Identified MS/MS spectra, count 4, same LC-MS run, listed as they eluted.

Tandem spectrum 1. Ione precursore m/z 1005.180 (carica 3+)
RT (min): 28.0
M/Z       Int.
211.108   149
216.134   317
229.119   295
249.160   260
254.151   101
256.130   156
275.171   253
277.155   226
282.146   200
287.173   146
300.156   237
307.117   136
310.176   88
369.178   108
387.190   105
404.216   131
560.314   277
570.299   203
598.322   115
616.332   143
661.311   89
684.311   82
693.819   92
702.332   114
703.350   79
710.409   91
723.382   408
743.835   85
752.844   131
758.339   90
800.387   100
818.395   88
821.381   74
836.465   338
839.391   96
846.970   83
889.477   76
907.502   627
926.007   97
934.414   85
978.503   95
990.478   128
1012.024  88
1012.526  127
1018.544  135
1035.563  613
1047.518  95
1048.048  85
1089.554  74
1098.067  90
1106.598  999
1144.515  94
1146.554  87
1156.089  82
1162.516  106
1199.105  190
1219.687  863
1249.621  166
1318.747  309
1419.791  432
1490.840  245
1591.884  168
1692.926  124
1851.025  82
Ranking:
- EVASKTSDTAGDGTTTATVLAQAIYREGAK via the M+1 peak: 0.99
Species: Nitrospira moscoviensis | Precursor neutral mass: 3012.518 Da (M+1 peak)
Marked peaks:
211.108 b2-18
216.134 internal-SK
229.119 b2
249.160 internal-IY-28
275.171 y3
277.155 internal-IY
282.146 b3-18
287.173 internal-ASK
300.156 b3
369.178 b4-18
387.190 b4
404.216 y4
560.314 y5
598.322 b6-18
616.332 b6
703.350 b7
710.409 y13^2+
723.382 y6
752.844 b16-18^2+
800.387 b8-18
818.395 b8
836.465 y7
839.391 b18-17^2+
846.970 y16^2+
889.477 y8-18
907.502 y8
926.007 y18^2+
990.478 b10
1012.024 y20^2+
1012.526 y20^2+ 13C
1018.544 y9-17
1035.563 y9
1089.554 y10-17
1098.067 y22^2+
1106.598 y10
1144.515 b12-18
1162.516 b12
1199.105 y24^2+
1219.687 y11
1249.621 y25^2+
1318.747 y12
1419.791 y13
1490.840 y14
1591.884 y15
1692.926 y16
1851.025 y18

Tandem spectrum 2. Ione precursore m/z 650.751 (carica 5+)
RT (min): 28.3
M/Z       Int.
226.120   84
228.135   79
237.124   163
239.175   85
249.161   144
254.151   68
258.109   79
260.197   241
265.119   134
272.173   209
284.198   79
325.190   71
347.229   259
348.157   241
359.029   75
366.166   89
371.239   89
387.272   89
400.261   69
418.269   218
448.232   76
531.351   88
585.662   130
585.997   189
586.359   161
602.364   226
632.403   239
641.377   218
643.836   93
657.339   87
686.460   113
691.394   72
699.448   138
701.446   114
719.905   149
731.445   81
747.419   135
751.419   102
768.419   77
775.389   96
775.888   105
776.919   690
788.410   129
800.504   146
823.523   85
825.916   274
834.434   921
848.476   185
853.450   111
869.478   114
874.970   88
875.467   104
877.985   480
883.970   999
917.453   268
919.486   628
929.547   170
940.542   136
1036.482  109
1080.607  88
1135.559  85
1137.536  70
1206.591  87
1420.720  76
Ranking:
- VRLTNGM[Oxidation]EVTTYIPGVGHNLQEHSIVLVR via the M+1 peak: 0.90
Species: Nitrospira moscoviensis | Precursor neutral mass: 3248.719 Da (M+1 peak)
Marked peaks:
387.272 y3
585.662 y16^3+
585.997 y16^3+ 13C
641.377 b6
686.460 y6
751.419 y13^2+
788.410 b7
823.523 y7
853.450 b8-64
869.478 y16-17^2+
877.985 y16^2+
917.453 b8
1080.607 y9

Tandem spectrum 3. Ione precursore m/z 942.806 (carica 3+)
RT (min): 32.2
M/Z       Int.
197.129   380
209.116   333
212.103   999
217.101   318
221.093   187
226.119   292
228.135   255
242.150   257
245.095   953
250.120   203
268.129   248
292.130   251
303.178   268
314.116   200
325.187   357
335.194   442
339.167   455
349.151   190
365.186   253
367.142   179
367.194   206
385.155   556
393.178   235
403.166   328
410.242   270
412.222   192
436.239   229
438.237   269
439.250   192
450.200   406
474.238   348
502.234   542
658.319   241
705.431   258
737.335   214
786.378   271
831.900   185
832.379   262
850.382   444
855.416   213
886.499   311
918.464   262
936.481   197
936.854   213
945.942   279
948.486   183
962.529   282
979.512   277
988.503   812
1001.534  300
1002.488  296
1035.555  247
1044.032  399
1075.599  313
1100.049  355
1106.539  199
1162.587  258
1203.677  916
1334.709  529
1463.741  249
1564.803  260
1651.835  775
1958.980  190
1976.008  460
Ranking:
- M[Oxidation]PSAVGYQPNLSTEMGALQERITSTK via the M+1 peak: 0.99
Species: Nitrospira moscoviensis | Precursor neutral mass: 2825.396 Da (M+1 peak)
Marked peaks:
212.103 internal-PN
217.101 a2
221.093 internal-GY
226.119 internal-QP
228.135 internal-NL
242.150 internal-LQ
245.095 b2
268.129 b3-64
292.130 internal-YQ
314.116 b3-18
325.187 internal-PNL
335.194 y3
339.167 b4-64
349.151 internal-GYQ
385.155 b4-18
403.166 b4
412.222 internal-PNLS
436.239 y4
438.237 b5-64
474.238 a5
502.234 b5
658.319 b7-64
705.431 y6
786.378 b8-64
832.379 b8-18
850.382 b8
962.529 y8
979.512 y18-18^2+
988.503 y18^2+
1044.032 y19-17^2+
1075.599 y9
1162.587 y21^2+
1203.677 y11
1334.709 y12
1463.741 y13
1564.803 y14
1651.835 y15
1958.980 y18-17
1976.008 y18

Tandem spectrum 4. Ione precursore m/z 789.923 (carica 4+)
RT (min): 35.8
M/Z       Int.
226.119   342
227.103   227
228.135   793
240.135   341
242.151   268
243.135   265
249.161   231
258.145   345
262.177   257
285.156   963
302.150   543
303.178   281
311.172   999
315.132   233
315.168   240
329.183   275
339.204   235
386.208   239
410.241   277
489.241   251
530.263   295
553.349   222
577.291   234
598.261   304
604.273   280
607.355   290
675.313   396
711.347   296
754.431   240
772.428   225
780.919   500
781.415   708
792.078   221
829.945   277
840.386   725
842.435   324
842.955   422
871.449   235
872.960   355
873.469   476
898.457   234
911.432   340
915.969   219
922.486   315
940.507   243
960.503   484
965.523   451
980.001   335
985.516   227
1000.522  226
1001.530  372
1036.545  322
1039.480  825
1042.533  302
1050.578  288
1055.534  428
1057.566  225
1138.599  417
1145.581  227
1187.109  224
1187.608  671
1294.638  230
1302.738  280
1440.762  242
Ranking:
- NITVNAVAPGFIDTAMTHGLSAEVKETLQK via the M+1 peak: 0.85
Species: Nitrospira moscoviensis | Precursor neutral mass: 3155.663 Da (M+1 peak)
Marked peaks:
226.119 internal-APG
228.135 b2
242.151 internal-AVA
258.145 y2-17
285.156 internal-VNA
302.150 internal-PGF
311.172 b3-18
315.168 internal-TVN
329.183 b3
339.204 internal-AVAP
386.208 internal-TVNA
410.241 b4-18
530.263 internal-PGFID
922.486 y17^2+
980.001 y18^2+
1036.545 y19^2+
1138.599 y21^2+
1187.109 y22^2+
1187.608 y22^2+ 13C
1302.738 y12

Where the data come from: Organism of origin: Nitrospira moscoviensis. Conditions of this sample: strain: M-1; genome: NZ_CP011801.1; material: cells; medium: NOB mineral salts medium with nitrite; setting: membrane bioreactor, steady state; extract: membrane protein fraction (DDM solubilised). Enzyme: trypsin. Instrument | Q Exactive.